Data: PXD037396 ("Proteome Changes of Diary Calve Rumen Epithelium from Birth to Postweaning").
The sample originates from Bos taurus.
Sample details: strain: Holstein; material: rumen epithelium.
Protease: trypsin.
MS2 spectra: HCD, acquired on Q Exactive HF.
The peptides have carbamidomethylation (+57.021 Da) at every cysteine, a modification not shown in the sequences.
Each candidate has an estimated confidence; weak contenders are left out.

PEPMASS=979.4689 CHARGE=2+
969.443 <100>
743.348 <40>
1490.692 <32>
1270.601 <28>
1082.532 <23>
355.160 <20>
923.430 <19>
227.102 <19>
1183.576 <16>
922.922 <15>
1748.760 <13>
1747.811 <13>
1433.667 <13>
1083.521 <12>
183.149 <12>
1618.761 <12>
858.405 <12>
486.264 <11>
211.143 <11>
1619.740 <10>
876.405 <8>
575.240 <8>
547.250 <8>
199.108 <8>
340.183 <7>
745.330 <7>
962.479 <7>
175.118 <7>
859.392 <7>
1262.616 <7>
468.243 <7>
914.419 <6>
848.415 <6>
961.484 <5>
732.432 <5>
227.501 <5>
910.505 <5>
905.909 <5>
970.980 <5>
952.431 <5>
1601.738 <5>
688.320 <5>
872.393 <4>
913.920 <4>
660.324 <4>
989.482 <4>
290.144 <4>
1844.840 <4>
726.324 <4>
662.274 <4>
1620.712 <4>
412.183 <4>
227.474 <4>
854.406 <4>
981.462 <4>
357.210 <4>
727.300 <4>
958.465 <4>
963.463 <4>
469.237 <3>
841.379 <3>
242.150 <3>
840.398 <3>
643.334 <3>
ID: IPEQGYSTLPEPCPVRD [99%]
Mods: only the fixed ones | Formula: C85H132N22O29S | Error: -1.0 ppm | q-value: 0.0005 | Protein match: Uncharacterized protein (LOC783113, A0A3Q1LK53) | Termini: one end was not made by the enzyme | Order not shown by the fragments: P12-C13, P14-V15, R16-D17
Peak assignments:
  290.144 y2
  486.264 y4
  743.348 y6
  872.393 y7
  969.443 y8
  1082.532 y9
  1183.576 y10
  1270.601 y11
  1433.667 y12
  1490.692 y13
  1618.761 y14
  1747.811 y15
  1844.840 y16
  922.922 y16^2
  211.143 b2
  340.183 b3
  468.243 b4
  688.320 b6
  876.405 b8
  989.482 b9
  469.237 y4-NH3
  726.324 y6-NH3
  1601.738 y14-NH3
  913.920 y16-H2O^2
  914.419 y16-NH3^2
  858.405 b8-H2O
  859.392 b8-NH3
  183.149 a2
  848.415 a8
  199.108 internal PE-CO
  227.102 internal PE
  355.160 internal PEQ
  412.183 internal PEQG
  575.240 internal PEQGY
  662.274 internal PEQGYS
  923.430 y16^2 isotope